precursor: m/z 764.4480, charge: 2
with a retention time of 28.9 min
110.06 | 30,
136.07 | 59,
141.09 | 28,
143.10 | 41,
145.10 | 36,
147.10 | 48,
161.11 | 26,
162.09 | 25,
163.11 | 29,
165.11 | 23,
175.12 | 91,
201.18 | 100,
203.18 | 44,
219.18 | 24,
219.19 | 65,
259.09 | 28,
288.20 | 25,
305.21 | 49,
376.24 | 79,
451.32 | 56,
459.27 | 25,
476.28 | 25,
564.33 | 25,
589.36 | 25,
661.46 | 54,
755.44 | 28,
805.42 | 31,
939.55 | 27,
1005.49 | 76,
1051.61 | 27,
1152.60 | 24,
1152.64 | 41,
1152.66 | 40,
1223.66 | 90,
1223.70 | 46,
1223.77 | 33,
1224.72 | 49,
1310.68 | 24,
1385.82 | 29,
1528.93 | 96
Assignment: [iTRAQ8plex]-ATSFEVISTLR [probable]
PTMs: an iTRAQ 8-plex tag on the N-terminus | Formula: C61[13C]7H114N17[15N]O21 | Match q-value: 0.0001
Peak annotations: y1 = 175.12 | cleaved tag = 305.21 | y4 = 476.28 | b3 = 564.33 | y5 = 589.36

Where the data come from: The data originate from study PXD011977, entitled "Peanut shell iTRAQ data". The analysed material came from Arachis hypogaea. The sample: run type: fraction series; material: shell; extract: high-pH reversed-phase peptide fraction; itraq channels: mixed treatment conditions. The protease used was trypsin. The spectra were recorded on TripleTOF 5600.